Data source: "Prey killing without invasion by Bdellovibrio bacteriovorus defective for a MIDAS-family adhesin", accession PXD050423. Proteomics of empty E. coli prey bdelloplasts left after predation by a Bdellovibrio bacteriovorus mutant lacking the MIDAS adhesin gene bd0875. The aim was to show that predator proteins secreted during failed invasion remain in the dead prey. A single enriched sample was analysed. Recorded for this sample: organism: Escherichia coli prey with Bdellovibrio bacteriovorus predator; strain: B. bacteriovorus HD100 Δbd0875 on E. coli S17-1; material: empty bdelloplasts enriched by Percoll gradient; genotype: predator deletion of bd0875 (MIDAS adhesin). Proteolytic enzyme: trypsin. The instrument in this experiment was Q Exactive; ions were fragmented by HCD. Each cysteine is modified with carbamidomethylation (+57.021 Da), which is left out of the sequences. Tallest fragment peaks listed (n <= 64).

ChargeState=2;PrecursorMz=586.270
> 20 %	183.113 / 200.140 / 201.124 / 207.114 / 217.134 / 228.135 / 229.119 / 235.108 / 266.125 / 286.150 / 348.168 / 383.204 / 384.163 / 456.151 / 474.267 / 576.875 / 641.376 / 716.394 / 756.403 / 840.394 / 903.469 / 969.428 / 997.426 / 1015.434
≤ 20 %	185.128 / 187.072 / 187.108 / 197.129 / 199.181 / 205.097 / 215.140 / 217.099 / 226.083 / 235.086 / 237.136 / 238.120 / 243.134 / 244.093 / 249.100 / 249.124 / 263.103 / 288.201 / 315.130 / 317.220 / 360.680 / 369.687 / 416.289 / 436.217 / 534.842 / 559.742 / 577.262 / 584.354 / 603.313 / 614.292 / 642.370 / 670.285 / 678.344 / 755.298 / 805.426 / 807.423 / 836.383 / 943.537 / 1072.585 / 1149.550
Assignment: GNFDLEGLER plus a sodium ion in place of a proton (+21.982 Da), site not determined (confidence 90%)
Observed mass: 1170.525 Da
Peak annotations:
474.267 → y4
603.313 → y5
716.394 → y6
456.151 → b4
755.298 → b7
997.426 → b9
286.150 → y2-H2O
836.383 → y7-NH3
969.428 → a9
577.262 → p-H2O^2